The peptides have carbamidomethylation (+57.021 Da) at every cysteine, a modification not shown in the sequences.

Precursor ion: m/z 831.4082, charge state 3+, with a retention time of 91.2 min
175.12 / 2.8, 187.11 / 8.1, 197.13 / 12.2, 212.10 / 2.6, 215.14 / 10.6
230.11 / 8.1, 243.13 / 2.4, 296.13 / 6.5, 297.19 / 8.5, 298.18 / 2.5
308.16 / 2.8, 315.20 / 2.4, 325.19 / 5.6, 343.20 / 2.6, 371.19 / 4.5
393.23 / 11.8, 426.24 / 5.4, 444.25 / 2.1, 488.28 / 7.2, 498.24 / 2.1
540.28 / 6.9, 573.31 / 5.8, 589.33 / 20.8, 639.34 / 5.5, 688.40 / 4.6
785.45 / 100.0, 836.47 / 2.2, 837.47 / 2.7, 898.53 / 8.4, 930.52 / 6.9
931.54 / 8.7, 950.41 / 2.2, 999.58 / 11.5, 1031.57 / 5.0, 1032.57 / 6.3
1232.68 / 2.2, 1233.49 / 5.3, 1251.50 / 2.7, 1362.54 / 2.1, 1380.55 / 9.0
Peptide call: AGTITFDDEDGEELTLPVTGGQVK
Estimated confidence: secure, 99%
Theoretical neutral mass: 2491.1966 Da
Share of listed intensity explained: 77%
Bonds covered: 12 of 23
Protein: Lysine--tRNA ligase (lysS, A1B1N2)
Location: 208-231
Taxon: Paracoccus denitrificans
Order taken from the database: A1-T3, F6-E9, D10-E12, G20-K24
Interpreted peaks: y(8) (785.45), y(6) (589.33), int. PV (197.13), y(8)^2 (393.23), y(10) (999.58), int. TI (215.14), b(13) (1380.55), y(9) (898.53), b(3) (230.11), y(5) (488.28), int. PVTGGQ (540.28), b(6)-H2O (573.31), b(4)-H2O (325.19), b(5)-H2O (426.24), b(12)-H2O (1233.49), y(7) (688.40), b(12) (1251.50), b(3)-H2O (212.10), b(4) (343.20), int. PVT (298.18), a(4) (315.20), int. EL (243.13), b(9) (950.41), b(13)-H2O (1362.54), b(5) (444.25)

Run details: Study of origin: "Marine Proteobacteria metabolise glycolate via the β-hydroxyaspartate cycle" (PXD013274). The sample was prepared from Paracoccus denitrificans PD1222. Sample details: strain: PD1222; material: cells; time: mid-exponential phase; extract: SDS lysate, tryptic peptides (SP3). Digestion: trypsin. Which instrument? Q Exactive.